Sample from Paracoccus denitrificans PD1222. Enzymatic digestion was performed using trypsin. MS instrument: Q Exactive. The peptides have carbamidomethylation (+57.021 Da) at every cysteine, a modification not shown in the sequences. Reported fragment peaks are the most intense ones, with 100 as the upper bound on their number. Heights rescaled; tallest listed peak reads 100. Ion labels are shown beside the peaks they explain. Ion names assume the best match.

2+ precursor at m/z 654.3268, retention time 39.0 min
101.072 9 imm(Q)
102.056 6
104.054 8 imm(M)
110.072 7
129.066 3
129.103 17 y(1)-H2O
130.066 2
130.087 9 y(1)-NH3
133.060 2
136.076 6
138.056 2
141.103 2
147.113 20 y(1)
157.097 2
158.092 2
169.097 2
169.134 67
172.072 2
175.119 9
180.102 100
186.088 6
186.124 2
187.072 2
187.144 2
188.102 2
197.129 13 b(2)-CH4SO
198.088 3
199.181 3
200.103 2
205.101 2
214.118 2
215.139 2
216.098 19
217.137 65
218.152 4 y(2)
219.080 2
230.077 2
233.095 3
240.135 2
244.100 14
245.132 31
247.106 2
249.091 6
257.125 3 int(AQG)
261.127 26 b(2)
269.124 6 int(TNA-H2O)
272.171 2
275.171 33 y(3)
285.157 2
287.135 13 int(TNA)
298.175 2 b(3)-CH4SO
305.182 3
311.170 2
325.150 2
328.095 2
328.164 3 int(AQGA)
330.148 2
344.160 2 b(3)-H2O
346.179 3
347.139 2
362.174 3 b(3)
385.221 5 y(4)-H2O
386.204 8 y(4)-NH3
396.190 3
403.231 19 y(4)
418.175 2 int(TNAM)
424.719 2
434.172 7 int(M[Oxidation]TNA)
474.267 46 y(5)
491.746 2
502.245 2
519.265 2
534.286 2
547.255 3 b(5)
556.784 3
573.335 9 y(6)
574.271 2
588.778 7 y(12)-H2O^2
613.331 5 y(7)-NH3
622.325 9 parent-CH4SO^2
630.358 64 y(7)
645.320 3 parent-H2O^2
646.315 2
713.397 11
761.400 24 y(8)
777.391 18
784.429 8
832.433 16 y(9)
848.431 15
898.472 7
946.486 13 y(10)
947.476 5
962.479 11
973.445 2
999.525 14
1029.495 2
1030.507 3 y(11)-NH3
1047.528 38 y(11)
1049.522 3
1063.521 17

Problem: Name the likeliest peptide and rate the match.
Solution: LM[Oxidation]TNAMGVAQGAK
Reliability: 0.99
Next best: none close

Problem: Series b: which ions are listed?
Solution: b2, b3 and b5.

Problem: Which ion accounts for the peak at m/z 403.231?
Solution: The ion at m/z 403.231 is y(4), corresponding to the last 4 residues (QGAK), charge 1+.